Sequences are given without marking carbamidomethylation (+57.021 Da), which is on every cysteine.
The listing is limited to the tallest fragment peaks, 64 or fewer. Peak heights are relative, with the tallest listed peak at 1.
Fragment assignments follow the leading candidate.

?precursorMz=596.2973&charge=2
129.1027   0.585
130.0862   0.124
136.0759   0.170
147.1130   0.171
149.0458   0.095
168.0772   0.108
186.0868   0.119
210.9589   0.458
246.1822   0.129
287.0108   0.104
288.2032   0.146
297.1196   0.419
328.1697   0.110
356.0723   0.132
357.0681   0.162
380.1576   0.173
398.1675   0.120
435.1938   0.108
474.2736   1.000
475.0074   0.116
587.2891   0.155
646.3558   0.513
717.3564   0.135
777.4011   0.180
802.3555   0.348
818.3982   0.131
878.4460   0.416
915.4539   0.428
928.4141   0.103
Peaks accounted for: y4 = 474.2736, y1-H2O = 129.1027, y6 = 646.3558, b3-NH3 = 297.1196, y8 = 878.4460, y7 = 777.4011, y1 = 147.1130, precursor-H2O^2+ = 587.2891, y2 = 246.1822, y1-NH3 = 130.0862, b4-NH3 = 398.1675, b2 = 186.0868, PMV internal = 328.1697, b2-H2O = 168.0772, b9-H2O = 928.4141
Candidate sequences:
1) QGQTMTAPMVK (99%)
Chemical formula: C49H86N14O16S2
Calculated mass: 1190.5788 Da
Intensity explained: 61%
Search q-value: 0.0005
Protein match: Acid shock protein (BruAb2_0746, Q577N6)
Species: Brucella abortus
Order not shown by the fragments: Q1-G2, T6-A7, P8-M9

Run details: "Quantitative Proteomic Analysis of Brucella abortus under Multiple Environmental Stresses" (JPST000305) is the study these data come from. Source species: Brucella abortus. Sample conditions: strain: 104-M; material: cells. The proteins had been digested by trypsin. Instrument = Q Exactive.